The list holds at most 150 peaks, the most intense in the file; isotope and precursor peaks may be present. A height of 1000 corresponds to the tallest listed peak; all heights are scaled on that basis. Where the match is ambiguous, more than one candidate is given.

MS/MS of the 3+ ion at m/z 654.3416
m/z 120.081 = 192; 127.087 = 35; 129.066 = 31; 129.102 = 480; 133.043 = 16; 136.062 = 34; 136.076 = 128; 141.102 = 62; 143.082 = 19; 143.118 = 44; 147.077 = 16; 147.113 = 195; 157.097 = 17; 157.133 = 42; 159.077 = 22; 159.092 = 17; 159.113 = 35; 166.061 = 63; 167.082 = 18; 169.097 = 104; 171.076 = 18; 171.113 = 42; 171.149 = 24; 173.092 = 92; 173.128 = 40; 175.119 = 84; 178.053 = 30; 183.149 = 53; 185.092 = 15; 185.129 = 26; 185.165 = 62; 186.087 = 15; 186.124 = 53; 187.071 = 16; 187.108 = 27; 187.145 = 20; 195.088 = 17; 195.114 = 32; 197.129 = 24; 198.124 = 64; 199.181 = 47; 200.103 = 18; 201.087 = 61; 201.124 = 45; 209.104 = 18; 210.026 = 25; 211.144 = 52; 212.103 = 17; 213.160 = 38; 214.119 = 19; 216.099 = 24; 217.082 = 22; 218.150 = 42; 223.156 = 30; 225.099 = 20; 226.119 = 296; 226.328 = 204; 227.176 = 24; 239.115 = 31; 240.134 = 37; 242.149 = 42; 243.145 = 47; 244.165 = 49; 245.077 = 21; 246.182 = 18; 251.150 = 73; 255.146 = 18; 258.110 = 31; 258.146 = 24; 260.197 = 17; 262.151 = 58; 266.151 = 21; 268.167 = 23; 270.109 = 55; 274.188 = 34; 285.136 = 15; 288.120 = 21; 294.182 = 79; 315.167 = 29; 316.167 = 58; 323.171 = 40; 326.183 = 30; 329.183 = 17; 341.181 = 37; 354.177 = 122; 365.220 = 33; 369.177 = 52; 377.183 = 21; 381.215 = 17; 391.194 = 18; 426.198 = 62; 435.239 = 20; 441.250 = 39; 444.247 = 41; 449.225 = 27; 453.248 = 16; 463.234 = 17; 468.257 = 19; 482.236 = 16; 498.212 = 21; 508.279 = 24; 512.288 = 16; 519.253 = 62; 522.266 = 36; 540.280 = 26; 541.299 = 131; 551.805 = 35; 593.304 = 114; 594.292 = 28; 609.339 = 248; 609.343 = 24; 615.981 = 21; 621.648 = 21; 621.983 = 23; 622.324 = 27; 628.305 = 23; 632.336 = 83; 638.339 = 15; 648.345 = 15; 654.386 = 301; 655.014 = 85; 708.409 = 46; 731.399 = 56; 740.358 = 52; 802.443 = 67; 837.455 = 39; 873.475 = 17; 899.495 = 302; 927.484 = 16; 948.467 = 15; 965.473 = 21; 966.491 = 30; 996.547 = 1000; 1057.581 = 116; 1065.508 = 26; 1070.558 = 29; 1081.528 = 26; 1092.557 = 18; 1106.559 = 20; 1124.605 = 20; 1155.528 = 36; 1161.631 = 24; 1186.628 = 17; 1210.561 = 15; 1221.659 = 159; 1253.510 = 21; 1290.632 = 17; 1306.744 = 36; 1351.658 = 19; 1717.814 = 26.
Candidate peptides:
* EASVGPAQPQPPAVIQESR: 99%
Modifications: none; Chemical formula: C84H137N25O29; Calculated mass: 1960.0014 Da; Mass error: +0.8 ppm; Matched intensity: 37%; Stretches of unproven order: E1-A2, V4-Q8
Annotated peaks: 175.119 -> y1, 262.151 -> y2, 391.194 -> y3, 519.253 -> y4, 632.336 -> y5, 731.399 -> y6, 802.443 -> y7, 899.495 -> y8, 996.547 -> y9, 1124.605 -> y10, 1221.659 -> y11, 837.455 -> y16++, 201.087 -> b2, 288.120 -> b3, 740.358 -> b8, 965.473 -> b10, 441.250 -> y8-H2O++, 270.109 -> b3-H2O, 369.177 -> b4-H2O, 426.198 -> b5-H2O, 594.292 -> b7-H2O, 173.092 -> a2, 226.119 -> internal GPA, 240.134 -> internal ASV-H2O, 258.146 -> internal ASV, 266.151 -> internal PPA, 268.167 -> internal PAV, 315.167 -> internal ASVG, 323.171 -> internal PQP, 341.181 -> internal SVGP, 354.177 -> internal QPQ, 365.220 -> internal PPAV, 522.266 -> internal PAQPQ

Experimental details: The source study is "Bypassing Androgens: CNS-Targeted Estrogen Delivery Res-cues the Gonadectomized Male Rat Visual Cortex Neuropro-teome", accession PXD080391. The biological source of the sample is Rattus norvegicus. Recorded for this sample: strain: Brown Norway; material: visual cortex; treatment: orchiectomy. The proteins underwent trypsin digestion. The experiment used Orbitrap Exploris 480 as its mass spectrometer.